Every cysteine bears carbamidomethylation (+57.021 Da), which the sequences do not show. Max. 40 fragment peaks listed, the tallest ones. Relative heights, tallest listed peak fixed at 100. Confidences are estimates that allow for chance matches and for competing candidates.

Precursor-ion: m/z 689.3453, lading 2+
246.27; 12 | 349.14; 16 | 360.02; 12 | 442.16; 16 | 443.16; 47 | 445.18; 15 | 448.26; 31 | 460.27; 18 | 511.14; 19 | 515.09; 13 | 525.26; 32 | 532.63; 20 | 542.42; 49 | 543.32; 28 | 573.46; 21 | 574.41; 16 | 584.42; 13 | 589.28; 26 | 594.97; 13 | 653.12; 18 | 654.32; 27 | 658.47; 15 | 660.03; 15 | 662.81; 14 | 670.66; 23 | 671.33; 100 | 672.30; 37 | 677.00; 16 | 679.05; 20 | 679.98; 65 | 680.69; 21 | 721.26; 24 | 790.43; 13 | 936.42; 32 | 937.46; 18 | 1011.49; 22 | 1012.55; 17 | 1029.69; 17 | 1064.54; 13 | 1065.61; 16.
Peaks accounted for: 349.14 -> y3 +SDK | 448.26 -> y4 +V | 721.26 -> y7 +SSV | 936.42 -> y9 +SQ | 1064.54 -> y10 +Q | 589.28 -> y11++ +L | 442.16 -> b4 | 1029.69 -> b10 | 511.14 -> b5-H2O | 1011.49 -> b10-H2O | 679.98 -> precursor-H2O++ | 937.46 -> y9 iso1 | 1012.55 -> b10-H2O iso1
Candidates, best first: {"EALQSQSSVVSDK": 0.99}
PTMs: none | Molecular formula: C56H96N16O24 | Error: -1.7 ppm | Matched intensity: 33% | Bond coverage: 6 of 12 | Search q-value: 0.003 | Protein: NIF system FeS cluster assembly NifU C-terminal domain-containing protein (KP509_05G099600, A0A8T2UW81) | Residues: 59-71 | Measured neutral mass: 1376.676 Da

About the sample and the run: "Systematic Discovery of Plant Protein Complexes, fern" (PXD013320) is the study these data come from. Taxon: Ceratopteris richardii. Protease used: trypsin. Measurements were performed with Orbitrap Fusion as the instrument. Fragment m/z values are accurate only to about 0.5.